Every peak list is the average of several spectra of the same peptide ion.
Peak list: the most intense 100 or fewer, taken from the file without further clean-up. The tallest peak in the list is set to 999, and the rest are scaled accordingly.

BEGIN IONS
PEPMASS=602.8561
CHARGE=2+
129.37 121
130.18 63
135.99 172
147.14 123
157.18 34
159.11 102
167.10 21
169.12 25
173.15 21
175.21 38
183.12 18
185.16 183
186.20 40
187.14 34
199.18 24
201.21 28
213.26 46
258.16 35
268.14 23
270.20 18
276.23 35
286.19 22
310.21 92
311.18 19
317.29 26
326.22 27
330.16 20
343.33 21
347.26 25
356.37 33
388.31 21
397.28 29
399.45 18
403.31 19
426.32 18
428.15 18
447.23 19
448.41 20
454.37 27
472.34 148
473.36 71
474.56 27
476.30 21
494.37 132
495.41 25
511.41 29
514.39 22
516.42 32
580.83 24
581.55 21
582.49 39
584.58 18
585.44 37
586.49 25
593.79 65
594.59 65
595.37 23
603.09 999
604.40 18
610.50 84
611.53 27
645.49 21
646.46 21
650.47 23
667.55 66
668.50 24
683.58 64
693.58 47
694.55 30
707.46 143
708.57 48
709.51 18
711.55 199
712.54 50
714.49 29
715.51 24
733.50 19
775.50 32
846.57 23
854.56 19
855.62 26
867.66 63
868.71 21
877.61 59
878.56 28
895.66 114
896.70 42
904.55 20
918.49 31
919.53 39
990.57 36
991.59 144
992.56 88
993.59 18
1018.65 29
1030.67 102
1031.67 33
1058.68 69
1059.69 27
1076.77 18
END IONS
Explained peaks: 147.14 y1 +K | 310.21 y2 +Y | 397.28 y3 +S | 494.37 y4 +P | 595.37 y5 +T | 270.20 b2 +RL | 454.37 b4 +AL | 511.41 b5 +G | 610.50 b6 +V | 711.55 b7 +T | 895.66 b9 +PS | 1058.68 b10 +Y | 476.30 y4-18 | 733.50 y7-18 | 846.57 y8-18 | 693.58 b7-18 | 877.61 b9-18 | 1030.67 y10-18 or a10 | 593.79 p-18(2+) | 135.99 immonium Y | 495.41 y4 isotope | 611.53 b6 isotope | 712.54 b7 isotope | 896.70 b9 isotope | 1059.69 b10 isotope
Putative peptide: RLALGVTPSYK
Certainty: 0.99
Modified residues: none
Molecular formula: C55H93N15O15
Intensity explained: 29%
Backbone bonds with an ion: 8 of 10
Order taken from the database: R1-L2, A3-L4

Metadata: The sample was obtained from Zea mays. The method of fragmentation was HCD. Low-resolution MS/MS; allow 0.5 m/z on fragment masses.